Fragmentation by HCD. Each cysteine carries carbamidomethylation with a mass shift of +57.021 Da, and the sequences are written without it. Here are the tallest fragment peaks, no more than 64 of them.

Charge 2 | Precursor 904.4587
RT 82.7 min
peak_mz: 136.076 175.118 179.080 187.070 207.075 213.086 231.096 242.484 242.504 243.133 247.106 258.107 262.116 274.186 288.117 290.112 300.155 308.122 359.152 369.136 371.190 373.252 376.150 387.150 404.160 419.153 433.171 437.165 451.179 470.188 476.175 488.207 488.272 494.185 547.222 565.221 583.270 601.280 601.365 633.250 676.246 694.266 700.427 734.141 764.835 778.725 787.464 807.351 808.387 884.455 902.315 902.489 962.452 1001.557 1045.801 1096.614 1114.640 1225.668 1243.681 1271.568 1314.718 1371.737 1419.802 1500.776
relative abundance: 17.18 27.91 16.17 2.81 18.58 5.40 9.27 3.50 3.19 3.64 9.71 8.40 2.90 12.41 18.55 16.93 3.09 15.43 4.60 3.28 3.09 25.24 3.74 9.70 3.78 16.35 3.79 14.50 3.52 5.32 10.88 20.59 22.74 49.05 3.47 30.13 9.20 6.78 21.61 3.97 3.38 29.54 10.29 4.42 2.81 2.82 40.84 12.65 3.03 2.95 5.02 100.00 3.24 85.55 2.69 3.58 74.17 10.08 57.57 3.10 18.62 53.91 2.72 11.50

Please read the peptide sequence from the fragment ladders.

Taking the precursor at m/z 904.4587 with its charge of 2+, we get a neutral mass of 1806.903 Da.

Beginning at water plus a proton (19.018), read the y ions from the C-terminus:
y1 175.118: +156.100 = R
y2 274.186: +99.068 = V
y3 373.252: +99.066 = V
y5 601.365: +228.113 = a gap that fits D + L/I, or E + V, or M + P (order open)
y6 700.427: +99.062 = V
y7 787.464: +87.037 = S
y8 902.489: +115.025 = D
y9 1001.557: +99.068 = V
y10 1114.640: +113.083 = L/I
y11 1243.681: +129.041 = E
y12 1314.718: +71.037 = A
y13 1371.737: +57.019 = G
y14 1500.776: +129.039 = E
Remaining mass between the last y ion and MH+: 307.13 = a gap, left open

Starting from a proton (1.007), the b series reads from the N-terminus:
b1 207.075: +206.068 = Y with the terminal +43.01
b2 308.122: +101.047 = T
b3 437.165: +129.043 = E
b4 494.185: +57.020 = G
b5 565.221: +71.036 = A
b6 694.266: +129.045 = E
b7 807.351: +113.085 = L/I

These singly charged ions give only part of the sequence: (+43.01)-YTEGAELVDSV[228.113 Da]VVR. Read L as L or I.

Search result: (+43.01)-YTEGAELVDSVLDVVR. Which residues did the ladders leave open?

228.113 Da is LD, whose residues add up to 228.111.
The peptide's calculated mass is 1806.900 Da.

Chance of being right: 99%
Explained peaks:
- imm Y, 136.08
- y1, 175.12
- a1, 179.08
- internal EG, 187.07
- b1, 207.08
- internal TE-18, 213.09
- internal TE, 231.10
- internal EL, 243.13
- internal EGA, 258.11
- y2, 274.19
- internal TEG, 288.12
- b2-18, 290.11
- b2, 308.12
- internal TEGA, 359.15
- internal GAEL, 371.19
- y3, 373.25
- internal EGAE, 387.15
- b3-18, 419.15
- b3, 437.17
- b4-18, 476.18
- b4, 494.19
- b5, 565.22
- y5, 601.37
- b6-18, 676.25
- b6, 694.27
- y6, 700.43
- y7, 787.46
- b7, 807.35
- y8, 902.49
- y9, 1001.56
- y10, 1114.64
- y11-18, 1225.67
- y11, 1243.68
- y12, 1314.72
- y13, 1371.74
- y14, 1500.78